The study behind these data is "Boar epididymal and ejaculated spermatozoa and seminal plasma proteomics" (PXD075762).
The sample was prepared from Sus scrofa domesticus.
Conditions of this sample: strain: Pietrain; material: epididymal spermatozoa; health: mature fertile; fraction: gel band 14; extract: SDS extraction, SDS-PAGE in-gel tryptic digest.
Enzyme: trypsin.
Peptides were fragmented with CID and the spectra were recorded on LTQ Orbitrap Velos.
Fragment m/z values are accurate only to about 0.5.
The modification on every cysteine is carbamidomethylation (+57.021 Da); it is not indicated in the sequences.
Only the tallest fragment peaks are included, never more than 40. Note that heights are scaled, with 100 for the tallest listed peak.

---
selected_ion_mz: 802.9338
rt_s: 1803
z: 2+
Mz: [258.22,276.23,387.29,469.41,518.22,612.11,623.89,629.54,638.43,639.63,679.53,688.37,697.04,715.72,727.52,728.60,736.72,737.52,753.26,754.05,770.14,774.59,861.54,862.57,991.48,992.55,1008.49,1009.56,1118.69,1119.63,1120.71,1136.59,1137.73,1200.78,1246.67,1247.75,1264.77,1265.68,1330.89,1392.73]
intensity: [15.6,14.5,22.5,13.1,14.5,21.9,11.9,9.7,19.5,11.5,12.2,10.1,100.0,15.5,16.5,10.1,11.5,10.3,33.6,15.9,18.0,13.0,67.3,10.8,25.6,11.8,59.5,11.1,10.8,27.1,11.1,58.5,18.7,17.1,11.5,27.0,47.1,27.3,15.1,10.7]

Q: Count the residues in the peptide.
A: The peptide has 13 residues.

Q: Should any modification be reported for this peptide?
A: Nope.

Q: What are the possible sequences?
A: VLKQQFSQQLEEK
Reliability: almost certain
Alternatives: none close

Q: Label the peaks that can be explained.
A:
276.23	y2 +EK
518.22	y4 +LE
774.59	y6 +QQ
861.54	y7 +S
1008.49	y8 +F
1136.59	y9 +Q
1264.77	y10 +Q
1392.73	y11 +K
697.04	y11++
753.26	y12++ +L
469.41	b4
1200.78	b10
258.22	y2-H2O
387.29	y3-H2O
629.54	y5-NH3
991.48	y8-NH3
1118.69	y9-H2O
1119.63	y9-NH3
1246.67	y10-H2O
1247.75	y10-NH3
727.52	b6-NH3
728.60	b6-NH3 iso1
862.57	y7 iso1
992.55	y8-NH3 iso1
1009.56	y8 iso1
1120.71	y9-NH3 iso1
1137.73	y9 iso1
1265.68	y10 iso1

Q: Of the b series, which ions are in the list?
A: b4 and b10.

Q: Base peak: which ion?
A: The peak at m/z 697.04 is y11++: the last 11 residues (KQQFSQQLEEK), charge 2+.

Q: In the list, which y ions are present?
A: y2, y4, y6, y7, y8, y9, y10, y11 and y12.

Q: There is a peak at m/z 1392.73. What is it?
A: Assignment for m/z 1392.73: y11, i.e. the last 11 residues (KQQFSQQLEEK), charge 1+.